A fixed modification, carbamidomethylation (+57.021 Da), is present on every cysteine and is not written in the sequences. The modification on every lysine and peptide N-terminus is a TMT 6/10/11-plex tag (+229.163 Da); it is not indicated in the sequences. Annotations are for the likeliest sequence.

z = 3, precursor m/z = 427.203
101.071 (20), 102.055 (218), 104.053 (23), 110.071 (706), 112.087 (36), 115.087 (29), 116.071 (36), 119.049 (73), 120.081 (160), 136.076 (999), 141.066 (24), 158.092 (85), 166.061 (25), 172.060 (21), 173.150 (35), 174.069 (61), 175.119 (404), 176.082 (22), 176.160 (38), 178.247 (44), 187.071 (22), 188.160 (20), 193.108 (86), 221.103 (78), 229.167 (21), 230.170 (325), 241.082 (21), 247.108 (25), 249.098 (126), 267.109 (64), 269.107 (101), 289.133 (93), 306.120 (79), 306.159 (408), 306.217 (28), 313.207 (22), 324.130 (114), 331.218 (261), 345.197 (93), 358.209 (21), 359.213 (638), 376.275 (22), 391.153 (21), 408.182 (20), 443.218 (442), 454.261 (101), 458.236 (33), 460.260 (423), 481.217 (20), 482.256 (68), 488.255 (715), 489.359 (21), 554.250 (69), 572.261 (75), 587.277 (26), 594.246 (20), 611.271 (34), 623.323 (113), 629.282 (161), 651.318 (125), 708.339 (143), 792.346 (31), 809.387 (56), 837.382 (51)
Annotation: 102.06 [E immonium], 104.05 [M immonium], 110.07 [H immonium], 112.09 [R-NH3 immonium], 136.08 [Y immonium], 158.09 [y1-NH3], 175.12 [y1], 187.07 [internal GE], 230.17 [tag ion], 249.10 [internal EH-H2O], 267.11 [internal EH], 269.11 [internal HM], 289.13 [y2-NH3], 306.12 [internal GEH-H2O], 306.16 [y2], 324.13 [internal GEH], 331.22 [a1], 359.21 [b1], 443.22 [y3], 460.26 [a2], 488.26 [b2], 554.25 [y4-H2O], 572.26 [y4], 611.27 [y5-H2O], 623.32 [a3], 629.28 [y5], 651.32 [b3], 708.34 [b4], 792.35 [y6], 809.39 [a5], 837.38 [b5]
Interpretation: EEYGEHMR
Estimated confidence: firm
PTMs: only the fixed ones; Molecular formula: C51[13C]4H83N14[15N]O18S; Share of listed intensity explained: 84%; Protein: Actin-like protein 8 (ACTL8, Q9H568); Taxon: Homo sapiens; Precursor neutral mass: 1278.587 Da; Residues the ladder does not order: none

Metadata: The sample derives from Homo sapiens. The study measures time-resolved protein secretion of the hepatocyte cell lines HepG2 and HepaRG after acute-phase stimulation with IL1b or IL6, using short serum-free collection windows over several days. It also tests ADAM and matrix metalloprotease inhibitors, such as TAPI-0, for their effect on cell surface shedding. Samples were multiplexed with TMT labels. The proteins underwent trypsin digestion. Instrument: Q Exactive.